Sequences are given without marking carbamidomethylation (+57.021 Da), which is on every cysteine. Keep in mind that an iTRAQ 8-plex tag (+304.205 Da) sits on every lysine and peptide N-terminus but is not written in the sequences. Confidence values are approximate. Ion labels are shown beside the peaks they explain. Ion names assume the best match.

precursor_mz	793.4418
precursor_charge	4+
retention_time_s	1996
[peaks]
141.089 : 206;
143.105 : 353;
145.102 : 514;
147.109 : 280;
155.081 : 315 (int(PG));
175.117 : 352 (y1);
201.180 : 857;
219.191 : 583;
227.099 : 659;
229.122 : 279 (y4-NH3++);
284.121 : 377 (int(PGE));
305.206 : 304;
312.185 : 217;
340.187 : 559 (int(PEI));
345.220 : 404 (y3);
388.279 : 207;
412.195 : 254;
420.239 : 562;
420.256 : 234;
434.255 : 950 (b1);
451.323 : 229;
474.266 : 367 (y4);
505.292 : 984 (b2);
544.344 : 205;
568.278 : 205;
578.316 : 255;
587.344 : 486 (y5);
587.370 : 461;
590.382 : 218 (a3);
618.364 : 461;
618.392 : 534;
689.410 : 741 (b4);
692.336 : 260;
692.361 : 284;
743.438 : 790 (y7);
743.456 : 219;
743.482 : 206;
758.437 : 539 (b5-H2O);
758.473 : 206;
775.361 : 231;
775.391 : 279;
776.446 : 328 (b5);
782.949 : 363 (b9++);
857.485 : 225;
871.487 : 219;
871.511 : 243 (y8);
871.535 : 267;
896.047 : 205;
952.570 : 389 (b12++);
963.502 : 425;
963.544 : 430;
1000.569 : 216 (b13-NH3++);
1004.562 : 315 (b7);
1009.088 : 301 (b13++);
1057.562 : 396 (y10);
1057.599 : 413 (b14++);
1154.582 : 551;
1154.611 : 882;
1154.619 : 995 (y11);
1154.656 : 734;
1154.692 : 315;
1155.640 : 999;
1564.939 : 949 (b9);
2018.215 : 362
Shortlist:
1. EALASVEQKPEIIPGEQGVIEVAR: secure
PTMs: only the fixed ones
Elemental formula: C126[13C]14H236N36[15N]2O44
Theoretical neutral mass: 3169.7808 Da
Precursor error: -13.5 ppm
Share of listed intensity explained: 45%
Backbone bonds with an ion: 15 of 23
Species: Arachis hypogaea

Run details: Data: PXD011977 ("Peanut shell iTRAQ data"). organism=Arachis hypogaea. iTRAQ-labelled peptides pooled, fractionated by high-pH (pH 9.8) reversed-phase HPLC on a Prominence system, fractions analysed on a TripleTOF 5600. Conditions of this sample: run type: fraction series; material: shell; extract: high-pH reversed-phase peptide fraction; itraq channels: mixed treatment conditions. The protease used was trypsin. MS instrument: TripleTOF 5600.